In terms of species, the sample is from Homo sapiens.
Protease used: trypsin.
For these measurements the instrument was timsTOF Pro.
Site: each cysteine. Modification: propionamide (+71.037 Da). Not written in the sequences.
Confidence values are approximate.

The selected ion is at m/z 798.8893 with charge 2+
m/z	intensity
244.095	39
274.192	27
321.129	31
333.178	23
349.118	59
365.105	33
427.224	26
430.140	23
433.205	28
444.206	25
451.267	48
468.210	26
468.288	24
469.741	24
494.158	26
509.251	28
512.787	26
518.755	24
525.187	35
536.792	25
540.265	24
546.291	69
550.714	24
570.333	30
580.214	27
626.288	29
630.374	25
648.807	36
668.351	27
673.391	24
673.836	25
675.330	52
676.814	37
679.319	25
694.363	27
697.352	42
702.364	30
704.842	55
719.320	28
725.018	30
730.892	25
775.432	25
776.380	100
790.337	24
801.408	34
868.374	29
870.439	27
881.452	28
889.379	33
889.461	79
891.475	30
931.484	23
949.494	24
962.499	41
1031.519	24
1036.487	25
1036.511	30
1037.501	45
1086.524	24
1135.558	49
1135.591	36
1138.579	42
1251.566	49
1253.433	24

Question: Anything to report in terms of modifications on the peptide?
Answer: Yes. Present: oxidation on M6.

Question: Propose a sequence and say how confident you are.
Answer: SCSIVM[+15.9949]LTELEER
ID confidence: 0.99

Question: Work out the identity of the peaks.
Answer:
433.205,y3+
546.291,y4+
675.330,y5+
776.380,y6+
889.461,y7+
1036.487,y8+
518.755,y8++
1135.558,y9+
668.351,y11++
349.118,b3+
321.129,a3+

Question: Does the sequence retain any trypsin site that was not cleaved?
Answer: Missed cleavages: none.